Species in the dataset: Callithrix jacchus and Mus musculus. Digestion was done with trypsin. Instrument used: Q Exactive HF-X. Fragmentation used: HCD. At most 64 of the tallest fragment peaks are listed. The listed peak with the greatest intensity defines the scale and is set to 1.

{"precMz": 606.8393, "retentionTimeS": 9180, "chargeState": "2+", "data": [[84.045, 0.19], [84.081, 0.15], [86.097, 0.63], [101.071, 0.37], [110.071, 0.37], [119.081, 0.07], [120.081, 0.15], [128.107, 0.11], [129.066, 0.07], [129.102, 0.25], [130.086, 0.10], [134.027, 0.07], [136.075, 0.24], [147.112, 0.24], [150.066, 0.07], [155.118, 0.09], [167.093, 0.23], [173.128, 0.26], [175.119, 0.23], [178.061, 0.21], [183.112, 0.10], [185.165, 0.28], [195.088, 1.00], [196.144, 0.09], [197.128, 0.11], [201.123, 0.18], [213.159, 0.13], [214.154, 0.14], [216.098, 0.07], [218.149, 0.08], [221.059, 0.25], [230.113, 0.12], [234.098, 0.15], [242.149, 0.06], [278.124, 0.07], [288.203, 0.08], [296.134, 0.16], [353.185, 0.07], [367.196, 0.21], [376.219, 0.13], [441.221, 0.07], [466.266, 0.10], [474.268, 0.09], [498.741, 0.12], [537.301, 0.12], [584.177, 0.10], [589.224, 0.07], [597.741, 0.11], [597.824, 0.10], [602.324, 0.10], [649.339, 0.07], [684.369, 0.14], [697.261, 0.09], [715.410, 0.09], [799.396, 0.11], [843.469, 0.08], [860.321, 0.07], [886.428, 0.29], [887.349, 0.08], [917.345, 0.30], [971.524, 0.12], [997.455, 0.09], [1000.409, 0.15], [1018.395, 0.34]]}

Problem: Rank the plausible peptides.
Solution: QIQQLQGELR
Assignment confidence: confident

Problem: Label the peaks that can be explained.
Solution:
175.119 y1
288.203 y2
474.268 y4
602.324 y5
715.410 y6
843.469 y7
971.524 y8
242.149 b2
353.185 b3-NH3
101.071 a1
214.154 a2
84.045 immonium E-H2O
86.097 immonium L/I

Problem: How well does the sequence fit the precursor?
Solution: The deviation from the calculated m/z of 606.8384 is +1.5 ppm.

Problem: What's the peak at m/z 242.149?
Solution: m/z 242.149 represents b2, namely the first 2 residues (QI), charge 1+.

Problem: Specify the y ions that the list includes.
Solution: y1, y2, y4, y5, y6, y7 and y8.